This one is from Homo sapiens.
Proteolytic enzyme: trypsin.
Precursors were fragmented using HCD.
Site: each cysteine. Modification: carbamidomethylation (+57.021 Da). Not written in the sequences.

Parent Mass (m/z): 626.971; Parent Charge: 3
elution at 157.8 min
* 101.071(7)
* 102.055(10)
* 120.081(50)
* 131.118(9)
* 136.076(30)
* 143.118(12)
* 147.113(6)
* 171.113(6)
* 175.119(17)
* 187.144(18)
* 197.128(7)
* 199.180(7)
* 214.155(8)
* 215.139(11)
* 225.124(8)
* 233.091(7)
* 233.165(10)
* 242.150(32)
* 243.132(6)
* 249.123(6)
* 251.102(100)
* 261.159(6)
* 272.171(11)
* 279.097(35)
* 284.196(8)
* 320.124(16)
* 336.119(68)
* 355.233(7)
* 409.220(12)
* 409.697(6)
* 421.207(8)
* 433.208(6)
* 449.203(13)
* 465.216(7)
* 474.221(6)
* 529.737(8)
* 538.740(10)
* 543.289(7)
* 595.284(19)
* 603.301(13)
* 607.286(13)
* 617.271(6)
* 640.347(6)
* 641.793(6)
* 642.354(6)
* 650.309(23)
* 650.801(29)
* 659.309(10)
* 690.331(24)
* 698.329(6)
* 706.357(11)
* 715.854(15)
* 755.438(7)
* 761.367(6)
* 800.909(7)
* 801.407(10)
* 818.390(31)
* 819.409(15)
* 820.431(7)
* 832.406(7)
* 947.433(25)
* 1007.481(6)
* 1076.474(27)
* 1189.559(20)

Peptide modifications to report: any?
Modifications to report: none.

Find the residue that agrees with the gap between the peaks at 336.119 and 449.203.
Measured gap 113.084 versus residue mass 113.084: a match to leucine or isoleucine (L/I).

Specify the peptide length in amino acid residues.
Its length is 17 residues.

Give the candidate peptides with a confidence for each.
DYGLLQLEEGASGHSFR
Reliability: secure, 99%

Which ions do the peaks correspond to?
y1+ 175.119
y3+ 409.220
y5+ 603.301
y6+ 690.331
y7+ 761.367
y8+ 818.390
y8++ 409.697
y9+ 947.433
y9++ 474.221
y10+ 1076.474
y10++ 538.740
y11++ 595.284
y12++ 659.309
y13++ 715.854
y15++ 800.909
b2+ 279.097
b3+ 336.119
b4+ 449.203
y9-H2O++ 465.216
y10-H2O++ 529.737
y12-H2O++ 650.309
y12-NH3++ 650.801
a2+ 251.102
a4+ 421.207
internal GL-CO 143.118
internal GL 171.113
internal LQ-CO 214.155
internal LE-CO 215.139
internal LE-H2O 225.124
internal LQ 242.150
internal LE 243.132
internal GLL 284.196
internal LLQ 355.233
imm Q 101.071
imm E 102.055
imm F 120.081
imm Y 136.076
y15++ isotope 801.407

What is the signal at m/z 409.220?
Peak at m/z 409.220, assigned y3+: the last 3 residues (SFR), charge 1+.